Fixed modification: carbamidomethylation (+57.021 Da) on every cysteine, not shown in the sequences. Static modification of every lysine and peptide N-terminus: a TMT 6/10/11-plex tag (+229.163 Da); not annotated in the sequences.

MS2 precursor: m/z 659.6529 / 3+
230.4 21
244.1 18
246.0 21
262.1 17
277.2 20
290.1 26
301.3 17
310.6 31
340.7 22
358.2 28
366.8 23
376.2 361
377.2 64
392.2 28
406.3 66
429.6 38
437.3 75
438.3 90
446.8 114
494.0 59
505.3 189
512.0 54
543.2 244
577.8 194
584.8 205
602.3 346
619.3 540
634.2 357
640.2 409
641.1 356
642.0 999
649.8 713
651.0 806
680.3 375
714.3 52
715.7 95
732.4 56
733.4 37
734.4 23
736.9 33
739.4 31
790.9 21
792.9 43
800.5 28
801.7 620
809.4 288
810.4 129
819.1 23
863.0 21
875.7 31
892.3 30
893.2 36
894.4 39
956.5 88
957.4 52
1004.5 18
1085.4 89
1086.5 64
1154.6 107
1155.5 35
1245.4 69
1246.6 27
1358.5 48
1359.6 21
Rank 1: SS[Phospho]PVEFECINEK
Est. probability: 80%
Other candidates: S[Phospho]SPVEFECINEK - 20%
Measured neutral mass: 1975.937 Da
Peak identities under the best match:
| m/z | ion |
|---|---|
| 649.8 | y8^2 |
| 801.7 | b11^2 |
| 619.3 | y3 |
| 680.3 | b4 |
| 376.2 | y1 |
| 602.3 | y3-17 |
| 809.4 | b5 |
| 543.2 | b7^2 |
| 584.8 | y7^2 |
| 505.3 | y2 |
| 810.4 | b5+i |
| 446.8 | y5^2 |
| 1085.4 | b7 |
| 956.5 | b6 |
| 1245.4 | b8 |
| 377.2 | y1+i |
| 1086.5 | b7+i |
| 732.4 | y4 |
| 957.4 | b6+i |
| 1358.5 | b9 |
| 736.9 | b10^2 |
| 892.3 | y5 |
| 1246.6 | b8+i |
| 366.8 | y4^2 |
| 1359.6 | b9+i |

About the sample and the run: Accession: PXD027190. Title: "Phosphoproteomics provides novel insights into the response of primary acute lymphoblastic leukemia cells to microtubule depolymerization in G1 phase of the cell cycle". This one is from Homo sapiens. Conditions of this sample: strain: ALL-5 primary acute lymphoblastic leukemia cells; material: cells (G1 phase, elutriated); health: acute lymphoblastic leukemia; medium: Iscove's Modified Dulbecco's Medium with supplements; extract: phosphopeptide enriched (TiO2 and Fe-NTA). The peptides result from digestion with trypsin. Mass spectrometer used: Orbitrap Fusion Lumos. Fragments were measured at unit resolution, so match them within 0.5 m/z.